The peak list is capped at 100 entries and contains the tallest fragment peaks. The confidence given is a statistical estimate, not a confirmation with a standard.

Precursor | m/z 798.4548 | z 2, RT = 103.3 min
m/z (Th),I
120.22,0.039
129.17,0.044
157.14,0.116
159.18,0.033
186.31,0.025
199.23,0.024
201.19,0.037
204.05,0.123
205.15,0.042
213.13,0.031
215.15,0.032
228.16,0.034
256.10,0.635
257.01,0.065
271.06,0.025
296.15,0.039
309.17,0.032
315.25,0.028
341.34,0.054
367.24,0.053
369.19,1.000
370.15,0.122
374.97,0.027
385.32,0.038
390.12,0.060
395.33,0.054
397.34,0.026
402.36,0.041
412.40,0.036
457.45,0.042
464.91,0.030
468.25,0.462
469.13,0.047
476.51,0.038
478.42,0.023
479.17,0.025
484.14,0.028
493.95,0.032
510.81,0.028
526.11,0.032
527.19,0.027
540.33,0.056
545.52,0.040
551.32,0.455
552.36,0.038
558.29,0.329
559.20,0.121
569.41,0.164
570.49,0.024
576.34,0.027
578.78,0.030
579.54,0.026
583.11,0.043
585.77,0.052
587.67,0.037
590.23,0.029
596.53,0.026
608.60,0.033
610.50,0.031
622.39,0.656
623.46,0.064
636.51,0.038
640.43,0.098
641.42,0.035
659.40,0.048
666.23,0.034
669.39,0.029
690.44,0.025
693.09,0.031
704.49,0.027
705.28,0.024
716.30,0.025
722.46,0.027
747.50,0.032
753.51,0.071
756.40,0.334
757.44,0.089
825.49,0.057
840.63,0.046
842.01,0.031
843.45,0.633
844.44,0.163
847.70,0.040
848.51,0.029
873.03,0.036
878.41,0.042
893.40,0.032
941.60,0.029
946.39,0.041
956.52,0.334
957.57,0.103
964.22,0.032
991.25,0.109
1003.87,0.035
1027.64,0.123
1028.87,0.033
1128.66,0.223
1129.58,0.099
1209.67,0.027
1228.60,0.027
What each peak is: 204.05 y2, 558.29 y6, 659.40 y7, 756.40 y8, 843.45 y9, 956.52 y10, 1027.64 y11, 1128.66 y12, 157.14 b1, 256.10 b2, 369.19 b3, 468.25 b4, 569.41 b5, 640.43 b6, 753.51 b7, 840.63 b8, 315.25 y3-H2O, 540.33 y6-H2O, 825.49 y9-H2O, 1209.67 y13-H2O, 551.32 b5-H2O, 622.39 b6-H2O, 228.16 a2, 341.34 a3, 370.15 b3 isotope, 469.13 b4 isotope, 559.20 y6 isotope, 570.49 b5 isotope, 623.46 b6-H2O isotope, 757.44 y8 isotope, 844.44 y9 isotope, 957.57 y10 isotope, 1129.58 y12 isotope
Possible identities:
* [Carbamyl]-LVLVTAISPTPAGEGK	0.90
PTMs: carbamylation on the N-terminus | Elemental formula: C71H122N18O23 | Theoretical neutral mass: 1594.8930 Da | Mass error: +1.3 ppm | Bond coverage: 11 of 15 | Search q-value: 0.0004 | Species: Methylorubrum extorquens | Order not fixed by the main ion series: P11-E14, G15-K16

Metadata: Taxonomy: Methylorubrum extorquens PA1. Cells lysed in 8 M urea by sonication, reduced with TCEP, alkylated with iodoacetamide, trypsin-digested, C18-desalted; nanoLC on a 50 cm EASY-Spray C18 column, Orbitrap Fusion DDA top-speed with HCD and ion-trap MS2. Conditions of this sample: strain: PA1; material: bacterial cells. Proteolytic enzyme: trypsin. These are HCD spectra acquired on Orbitrap Fusion. Expect fragment mass errors of up to 0.5 m/z.